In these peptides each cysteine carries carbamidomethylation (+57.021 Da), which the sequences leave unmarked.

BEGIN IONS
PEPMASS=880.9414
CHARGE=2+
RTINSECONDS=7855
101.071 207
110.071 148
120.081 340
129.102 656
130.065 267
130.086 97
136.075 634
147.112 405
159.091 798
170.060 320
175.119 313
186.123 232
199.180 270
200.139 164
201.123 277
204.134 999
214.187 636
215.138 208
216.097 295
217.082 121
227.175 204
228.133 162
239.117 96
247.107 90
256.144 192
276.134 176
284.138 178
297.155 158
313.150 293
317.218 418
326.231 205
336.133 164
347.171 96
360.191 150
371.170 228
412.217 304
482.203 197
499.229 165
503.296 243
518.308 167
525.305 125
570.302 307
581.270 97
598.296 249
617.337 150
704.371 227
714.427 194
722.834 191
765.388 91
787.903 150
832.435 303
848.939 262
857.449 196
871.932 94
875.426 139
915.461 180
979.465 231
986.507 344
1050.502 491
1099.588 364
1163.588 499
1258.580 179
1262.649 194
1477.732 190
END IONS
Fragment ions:
  147.112 y1 +K
  204.134 y2 +G
  317.218 y3 +I
  503.296 y4 +W
  617.337 y5 +N
  704.371 y6 +S
  832.435 y7 +Q
  979.465 y8 +M(ox)
  1050.502 y9 +A
  1163.588 y10 +L
  1262.649 y11 +V
  1477.732 y13 +SQ
  787.903 y14++ +P
  284.138 b2 +WP
  371.170 b3 +S
  499.229 b4 +Q
  598.296 b5 +V
  1258.580 b11
  129.102 y1-H2O
  130.086 y1-NH3
  186.123 y2-H2O
  915.461 y8-CH4SO
  986.507 y9-CH4SO
  1099.588 y10-CH4SO
  482.203 b4-NH3
  581.270 b5-NH3
  765.388 b7-NH3
  256.144 a2
  570.302 a5
  848.939 parent-CH4SO++
  871.932 parent-H2O++
  200.139 internal-QV-CO
  216.097 internal-SQ
  228.133 internal-QV
  313.150 internal-PSQ
  412.217 internal-PSQV
  525.305 internal-PSQVL
  101.071 imm. Q
  159.091 imm. W
ID: WPSQVLAM(ox)QSNWIGK, probability 0.99
Mods: oxidation on M8 | Formula: C80H121N21O22S | Theoretical neutral mass: 1759.8716 Da | Precursor mass error: -1.9 ppm | Intensity explained: 66% | Backbone bonds with an ion: 14 of 14 | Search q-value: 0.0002 | Precursor neutral mass: 1759.868 Da | Order not fixed by the main ion series: none

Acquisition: The proteins underwent trypsin digestion.